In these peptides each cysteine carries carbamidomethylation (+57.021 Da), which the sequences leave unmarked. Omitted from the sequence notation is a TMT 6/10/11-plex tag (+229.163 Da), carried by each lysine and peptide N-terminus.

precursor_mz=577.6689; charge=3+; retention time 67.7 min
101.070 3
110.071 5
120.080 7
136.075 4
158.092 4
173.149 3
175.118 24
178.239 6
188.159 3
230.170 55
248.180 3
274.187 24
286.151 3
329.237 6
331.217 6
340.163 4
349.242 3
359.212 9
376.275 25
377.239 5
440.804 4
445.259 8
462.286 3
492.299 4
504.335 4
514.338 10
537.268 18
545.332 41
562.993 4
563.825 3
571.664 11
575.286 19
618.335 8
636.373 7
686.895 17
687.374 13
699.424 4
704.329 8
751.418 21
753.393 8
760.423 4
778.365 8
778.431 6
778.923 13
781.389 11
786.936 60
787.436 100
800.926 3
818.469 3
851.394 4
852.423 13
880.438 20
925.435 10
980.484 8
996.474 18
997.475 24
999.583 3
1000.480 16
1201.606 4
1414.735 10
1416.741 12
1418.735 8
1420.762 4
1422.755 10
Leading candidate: ETDEFFKK (very high)
Modifications: only the fixed ones; Precursor mass error: -0.6 ppm; Bond coverage: 6 of 7; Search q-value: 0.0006; From protein: Na(+)/H(+) exchange regulatory cofactor NHE-RF (SLC9A3R1, A0ABI8AF27); Protein positions: 241-248; Neutral mass: 1729.985 Da
Fragment ions: imm(F) 120.080; tag ion 230.170; a1 331.217; b1 359.212; y1 376.275; y3²⁺ 440.804; y4²⁺ 514.338; precursor-H2O³⁺ 571.664; b3 575.286; y6²⁺ 636.373; y7²⁺ 686.895; b4 704.329; b5 851.394

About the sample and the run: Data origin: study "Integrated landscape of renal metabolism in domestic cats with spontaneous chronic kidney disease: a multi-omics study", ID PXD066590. The sample was obtained from Felis catus. Recorded for this sample: material: kidney cortex. The protease used was trypsin. Acquisition instrument: Orbitrap Fusion Lumos.